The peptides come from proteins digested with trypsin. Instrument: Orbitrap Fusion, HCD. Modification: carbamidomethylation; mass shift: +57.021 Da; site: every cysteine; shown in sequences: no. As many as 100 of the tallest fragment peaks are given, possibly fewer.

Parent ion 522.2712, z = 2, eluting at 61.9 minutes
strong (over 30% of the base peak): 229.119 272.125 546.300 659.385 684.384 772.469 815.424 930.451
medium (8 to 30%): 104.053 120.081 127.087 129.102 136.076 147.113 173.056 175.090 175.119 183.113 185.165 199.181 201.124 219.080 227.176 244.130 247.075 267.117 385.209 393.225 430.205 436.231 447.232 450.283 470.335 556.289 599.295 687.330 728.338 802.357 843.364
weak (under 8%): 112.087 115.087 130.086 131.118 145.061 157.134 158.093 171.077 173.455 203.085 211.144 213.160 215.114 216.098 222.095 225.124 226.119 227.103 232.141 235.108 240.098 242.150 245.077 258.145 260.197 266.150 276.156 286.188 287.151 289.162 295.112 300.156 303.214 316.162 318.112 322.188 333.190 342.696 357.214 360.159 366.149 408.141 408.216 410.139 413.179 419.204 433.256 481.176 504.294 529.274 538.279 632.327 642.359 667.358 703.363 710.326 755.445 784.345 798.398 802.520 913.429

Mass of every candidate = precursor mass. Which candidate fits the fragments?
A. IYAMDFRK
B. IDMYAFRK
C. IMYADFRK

Choice B (IDMYAFRK).

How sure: 99%
Identified fragments:
imm. M: 104.053
imm. R-NH3: 112.087
imm. F: 120.081
y1-H2O: 129.102
y1-NH3: 130.086
imm. Y: 136.076
y1: 147.113
a2: 201.124
b2: 229.119
y2-NH3: 286.188
y2: 303.214
y5++: 342.696
b3: 360.159
int MYA: 366.149
y6++: 408.216
int DMY: 410.139
y3-NH3: 433.256
y3: 450.283
int DMYA: 481.176
y4-NH3: 504.294
int YAFR: 538.279
y5-NH3: 667.358
y5: 684.384
y6-NH3: 798.398
y6: 815.424
y7-NH3: 913.429
y7: 930.451
Likely also present: DGVILVNTGR (2+, m/z 522.30): b2 173.056, y1 175.119, y2 232.141, b3 272.125, y3 333.190, b4 385.209, y4 447.232, y5 546.300, y6 659.385, y7 772.469